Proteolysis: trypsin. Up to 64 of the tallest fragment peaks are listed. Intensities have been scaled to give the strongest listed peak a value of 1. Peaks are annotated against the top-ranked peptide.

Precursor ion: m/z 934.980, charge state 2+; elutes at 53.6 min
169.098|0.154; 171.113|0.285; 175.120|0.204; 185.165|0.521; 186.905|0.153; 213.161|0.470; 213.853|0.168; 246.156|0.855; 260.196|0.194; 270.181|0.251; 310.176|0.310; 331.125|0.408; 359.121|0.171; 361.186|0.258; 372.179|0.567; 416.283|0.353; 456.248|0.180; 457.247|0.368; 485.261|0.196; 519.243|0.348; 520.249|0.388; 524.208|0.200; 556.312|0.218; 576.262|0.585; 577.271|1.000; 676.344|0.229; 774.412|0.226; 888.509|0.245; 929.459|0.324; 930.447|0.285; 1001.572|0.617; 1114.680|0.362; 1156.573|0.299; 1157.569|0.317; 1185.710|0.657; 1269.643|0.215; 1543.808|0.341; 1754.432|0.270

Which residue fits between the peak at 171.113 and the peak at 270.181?
Peak-to-peak difference 99.068; matches valine (V), residue mass 99.068.

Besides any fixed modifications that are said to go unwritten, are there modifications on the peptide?
None to report.

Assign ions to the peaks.
310.18 [y2 +YK]; 457.25 [y3 +F]; 556.31 [y4 +V]; 929.46 [y7 +MQN]; 1156.57 [y9 +NI]; 1269.64 [y10 +I]; 171.11 [b2 +GL]; 270.18 [b3 +V]; 1157.57 [y9 iso1]

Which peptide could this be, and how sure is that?
GLVSQDINIMQNVFYK
Probability: 0.99

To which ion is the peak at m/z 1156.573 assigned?
What appears at m/z 1156.573 is y9, namely the last 9 residues (NIMQNVFYK), charge 1+.